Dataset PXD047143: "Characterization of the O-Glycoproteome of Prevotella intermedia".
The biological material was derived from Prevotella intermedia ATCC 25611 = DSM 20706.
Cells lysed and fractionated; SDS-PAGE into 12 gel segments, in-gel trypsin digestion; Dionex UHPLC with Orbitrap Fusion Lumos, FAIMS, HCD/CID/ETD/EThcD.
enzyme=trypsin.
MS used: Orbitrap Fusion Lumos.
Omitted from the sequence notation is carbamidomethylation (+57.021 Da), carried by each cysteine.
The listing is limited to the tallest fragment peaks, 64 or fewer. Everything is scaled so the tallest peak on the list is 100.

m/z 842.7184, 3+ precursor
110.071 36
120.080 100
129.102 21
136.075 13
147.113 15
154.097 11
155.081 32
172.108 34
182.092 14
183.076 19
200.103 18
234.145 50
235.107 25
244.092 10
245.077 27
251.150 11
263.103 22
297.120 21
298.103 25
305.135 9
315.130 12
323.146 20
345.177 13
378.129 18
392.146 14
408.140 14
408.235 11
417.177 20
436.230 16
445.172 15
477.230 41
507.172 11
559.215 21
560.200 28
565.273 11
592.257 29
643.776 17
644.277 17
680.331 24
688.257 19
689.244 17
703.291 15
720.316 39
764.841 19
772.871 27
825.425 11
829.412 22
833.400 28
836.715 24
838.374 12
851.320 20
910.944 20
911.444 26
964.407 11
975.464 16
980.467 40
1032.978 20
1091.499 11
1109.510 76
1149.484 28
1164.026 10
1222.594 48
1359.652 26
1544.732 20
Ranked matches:
#1 QADFDEYIGQHIEFIQDNESK | 99%
Modified residues: none; Calculated mass: 2525.1347 Da; Explained intensity: 93%
Matched peaks: 110.071 imm H, 120.080 imm F, 129.102 y1-H2O, 136.075 imm Y, 147.113 y1, 172.108 a2, 182.092 b2-H2O, 183.076 b2-NH3, 200.103 b2, 234.145 y2, 235.107 internal DF-CO, 244.092 internal QD, 245.077 internal DE, 251.150 internal HI, 263.103 internal DF, 297.120 b3-H2O, 298.103 b3-NH3, 315.130 b3, 323.146 internal GQH, 345.177 y3-H2O, 378.129 internal DFD, 392.146 internal FDE, 408.140 internal DEY, 436.230 internal IGQH, 445.172 b4-NH3, 477.230 y4, 507.172 internal DFDE, 559.215 b5-H2O, 560.200 b5-NH3, 592.257 y5, 643.776 b11-H2O 2+, 644.277 b11-H2O 2+ M+1, 680.331 y11 2+, 688.257 b6-H2O, 689.244 b6-NH3, 703.291 y6-NH3, 720.316 y6, 764.841 b13-H2O 2+, 772.871 y13 2+, 829.412 y14 2+, 833.400 y7, 836.715 prec-H2O 3+, 838.374 b14-H2O 2+, 851.320 b7-H2O, 910.944 y15 2+, 911.444 y15 2+ M+1, 964.407 b8-H2O, 975.464 y16 2+, 980.467 y8, 1032.978 y17 2+, 1091.499 y9-H2O, 1109.510 y9, 1149.484 b10-H2O, 1164.026 y19 2+, 1222.594 y10, 1359.652 y11, 1544.732 y13